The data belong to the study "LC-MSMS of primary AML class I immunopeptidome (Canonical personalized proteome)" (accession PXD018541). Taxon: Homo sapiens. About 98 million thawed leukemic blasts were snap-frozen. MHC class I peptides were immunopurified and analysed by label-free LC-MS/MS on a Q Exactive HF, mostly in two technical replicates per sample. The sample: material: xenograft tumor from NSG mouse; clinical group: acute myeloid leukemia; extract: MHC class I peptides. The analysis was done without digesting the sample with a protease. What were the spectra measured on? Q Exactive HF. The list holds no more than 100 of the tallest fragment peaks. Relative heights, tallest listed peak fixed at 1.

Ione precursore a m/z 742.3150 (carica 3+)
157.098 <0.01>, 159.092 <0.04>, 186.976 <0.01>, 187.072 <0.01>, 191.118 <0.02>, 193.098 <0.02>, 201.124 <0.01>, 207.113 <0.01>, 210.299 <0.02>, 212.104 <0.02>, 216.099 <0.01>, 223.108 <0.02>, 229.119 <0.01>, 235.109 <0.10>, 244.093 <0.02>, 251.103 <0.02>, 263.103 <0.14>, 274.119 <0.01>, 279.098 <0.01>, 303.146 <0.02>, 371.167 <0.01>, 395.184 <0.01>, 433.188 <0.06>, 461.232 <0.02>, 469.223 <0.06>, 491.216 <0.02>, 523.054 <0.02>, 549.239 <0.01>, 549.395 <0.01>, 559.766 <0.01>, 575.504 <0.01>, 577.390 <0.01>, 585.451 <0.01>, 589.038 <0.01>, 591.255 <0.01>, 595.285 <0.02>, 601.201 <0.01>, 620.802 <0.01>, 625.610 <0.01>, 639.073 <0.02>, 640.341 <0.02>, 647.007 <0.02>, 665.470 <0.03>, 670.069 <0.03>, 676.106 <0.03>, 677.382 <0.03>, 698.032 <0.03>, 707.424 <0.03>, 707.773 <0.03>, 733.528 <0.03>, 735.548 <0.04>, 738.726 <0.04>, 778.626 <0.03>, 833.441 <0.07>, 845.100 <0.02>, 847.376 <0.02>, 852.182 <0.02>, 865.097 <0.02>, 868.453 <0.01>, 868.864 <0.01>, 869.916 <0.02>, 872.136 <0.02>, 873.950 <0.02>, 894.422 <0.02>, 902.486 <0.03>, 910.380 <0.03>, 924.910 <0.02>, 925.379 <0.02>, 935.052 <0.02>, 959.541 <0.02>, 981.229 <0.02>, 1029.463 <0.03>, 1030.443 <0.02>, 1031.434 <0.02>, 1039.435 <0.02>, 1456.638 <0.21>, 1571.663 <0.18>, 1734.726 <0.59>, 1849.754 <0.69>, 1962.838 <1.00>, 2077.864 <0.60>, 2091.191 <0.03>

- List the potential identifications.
  FDLDYDFQRDYYDRMY
Reliability: confident, 99%

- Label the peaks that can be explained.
  y3 at 469.223 | y6 at 910.380 | y8(2+) at 591.255 | y10 at 1456.638 | y11 at 1571.663 | y12 at 1734.726 | y13 at 1849.754 | y13(2+) at 925.379 | y14 at 1962.838 | y15 at 2077.864 | y15(2+) at 1039.435 | b2 at 263.103 | b4 at 491.216 | a2 at 235.109 | internal DL-CO at 201.124 | internal DL at 229.119 | internal DY-CO at 251.103 | internal DY at 279.098

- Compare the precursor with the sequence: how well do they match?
  That is an error of +1.1 ppm, since the calculated m/z is 742.3142.

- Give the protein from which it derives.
  Heterogeneous nuclear ribonucleoproteins C1/C2 (HNRNPC, P07910), residues 122 to 137.

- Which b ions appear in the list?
  b2 and b4.